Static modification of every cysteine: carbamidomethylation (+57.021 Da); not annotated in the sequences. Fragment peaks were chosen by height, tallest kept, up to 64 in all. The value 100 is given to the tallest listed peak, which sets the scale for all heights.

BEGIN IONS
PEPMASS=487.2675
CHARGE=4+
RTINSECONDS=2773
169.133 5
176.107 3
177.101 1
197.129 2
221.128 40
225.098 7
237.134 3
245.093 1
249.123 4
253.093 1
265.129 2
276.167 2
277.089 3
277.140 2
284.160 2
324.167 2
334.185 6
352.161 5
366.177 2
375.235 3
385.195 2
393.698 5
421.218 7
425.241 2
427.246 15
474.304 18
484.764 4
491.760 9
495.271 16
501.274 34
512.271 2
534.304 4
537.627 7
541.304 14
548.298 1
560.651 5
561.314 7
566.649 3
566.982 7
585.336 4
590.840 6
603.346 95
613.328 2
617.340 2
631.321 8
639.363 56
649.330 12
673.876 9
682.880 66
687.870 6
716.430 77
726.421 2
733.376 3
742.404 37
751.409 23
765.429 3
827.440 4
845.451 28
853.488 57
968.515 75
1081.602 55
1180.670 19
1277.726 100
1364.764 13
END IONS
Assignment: TFPVHSPVIDHIEVVTR (confidence 0.99)
Molecular formula: C89H140N24O25; Monoisotopic mass: 1945.0421 Da; Precursor mass error: -0.6 ppm; Explained intensity: 86%; Backbone bonds with an ion: 14 of 16; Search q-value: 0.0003; Taxon: Clavibacter nebraskensis; Precursor neutral mass: 1945.041 Da; Order taken from the database: T1-F2, T16-R17
Explained peaks:
169.13,int(PV-CO)
197.13,int(PV)
221.13,a2
225.10,int(HS)
237.13,int(VH)
249.12,b2
253.09,int(DH)
276.17,y2
284.16,int(SPV)
324.17,int(VHS)
334.19,int(PVH)
366.18,int(IDH)
375.24,y3
421.22,int(PVHS)
425.24,y15 4+
427.25,y7 2+
474.30,y4
484.76,y8 2+
501.27,y13 3+
534.30,y14 3+
541.30,y9 2+
566.65,y15 3+
585.34,y5-H2O
590.84,y10 2+
603.35,y5
617.34,int(PVHSPV)
639.36,y11 2+
673.88,y12-H2O 2+
682.88,y12 2+
716.43,y6
742.40,y13-H2O 2+
751.41,y13 2+
853.49,y7
968.52,y8
1081.60,y9
1180.67,y10
1277.73,y11
1364.76,y12

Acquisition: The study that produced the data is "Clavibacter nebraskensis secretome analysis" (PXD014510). In terms of species, the sample is from Clavibacter nebraskensis NCPPB 2581. Recorded for this sample: material: bacterial secretome; strain: DOAB232 (weakly aggressive); medium: tomato xylem sap (non-host). Protease: trypsin. These spectra were measured on Q Exactive.